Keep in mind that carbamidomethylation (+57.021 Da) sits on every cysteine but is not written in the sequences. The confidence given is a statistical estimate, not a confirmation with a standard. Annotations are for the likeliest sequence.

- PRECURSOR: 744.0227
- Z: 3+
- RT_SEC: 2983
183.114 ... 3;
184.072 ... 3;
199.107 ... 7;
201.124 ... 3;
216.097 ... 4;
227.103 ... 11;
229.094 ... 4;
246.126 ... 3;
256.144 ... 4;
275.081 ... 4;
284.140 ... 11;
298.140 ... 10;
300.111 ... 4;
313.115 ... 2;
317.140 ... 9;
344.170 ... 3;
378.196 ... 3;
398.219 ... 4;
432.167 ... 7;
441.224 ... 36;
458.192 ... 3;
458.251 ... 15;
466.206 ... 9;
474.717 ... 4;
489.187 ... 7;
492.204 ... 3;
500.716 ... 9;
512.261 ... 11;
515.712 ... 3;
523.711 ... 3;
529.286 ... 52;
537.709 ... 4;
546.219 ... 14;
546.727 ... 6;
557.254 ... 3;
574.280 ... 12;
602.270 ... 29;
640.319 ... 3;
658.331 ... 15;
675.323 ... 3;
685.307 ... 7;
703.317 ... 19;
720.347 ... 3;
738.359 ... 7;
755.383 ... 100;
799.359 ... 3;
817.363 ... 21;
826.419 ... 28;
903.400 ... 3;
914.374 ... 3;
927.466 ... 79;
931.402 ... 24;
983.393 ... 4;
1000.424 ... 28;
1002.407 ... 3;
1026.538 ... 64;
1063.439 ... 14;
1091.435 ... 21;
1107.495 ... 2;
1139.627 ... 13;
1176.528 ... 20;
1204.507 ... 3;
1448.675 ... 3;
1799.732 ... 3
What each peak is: internal-VT-18 = 183.114, internal-PE-28 = 199.107, internal-VT = 201.124, internal-TN = 216.097, internal-PE = 227.103, internal-NN = 229.094, internal-PW-28 = 256.144, internal-NC = 275.081, internal-PW = 284.140, internal-APE = 298.140, b2-17 = 300.111, b2 = 317.140, y2-17 = 344.170, y6(2+) = 378.196, b3 = 432.167, y3-17 = 441.224, y3 = 458.251, b8(2+) = 466.206, b4 = 489.187, y4-17 = 512.261, y4 = 529.286, b9-17(2+) = 537.709, b9(2+) = 546.219, a5 = 574.280, b5 = 602.270, y5-18 = 640.319, y5 = 658.331, a6 = 675.323, b6-18 = 685.307, b6 = 703.317, y6 = 755.383, b7-18 = 799.359, b7 = 817.363, y7 = 826.419, b8-17 = 914.374, y8 = 927.466, b8 = 931.402, y9 = 1026.538, a9 = 1063.439, b9 = 1091.435, y10 = 1139.627, a10 = 1176.528, b10 = 1204.507
What it could be:
* CRDGLTNNCIVTAPEAPWR - 99%
Modified residues: only the fixed ones; Theoretical neutral mass: 2229.0419 Da; Precursor mass error: +2.0 ppm; Cleavages seen: 15 of 18; Protein: Flagellum targeting protein kharon1 (LMXM_36_5850, E9AU20); Neutral mass: 2229.046 Da

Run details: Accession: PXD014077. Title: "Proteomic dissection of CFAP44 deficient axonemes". Species: Leishmania mexicana MHOM/GT/2001/U1103. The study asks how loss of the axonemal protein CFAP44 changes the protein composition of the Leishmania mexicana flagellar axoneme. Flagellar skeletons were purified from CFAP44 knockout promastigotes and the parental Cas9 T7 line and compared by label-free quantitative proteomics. Recorded for this sample: strain: MHOM/GT/2001/U1103 Cas9 T7; material: flagellar skeletons (axonemes) of promastigotes; genotype: parental (Cas9 T7); extract: detergent- and salt-insoluble flagellar skeleton fraction. Digested with trypsin. Run on Q Exactive, fragmented with HCD.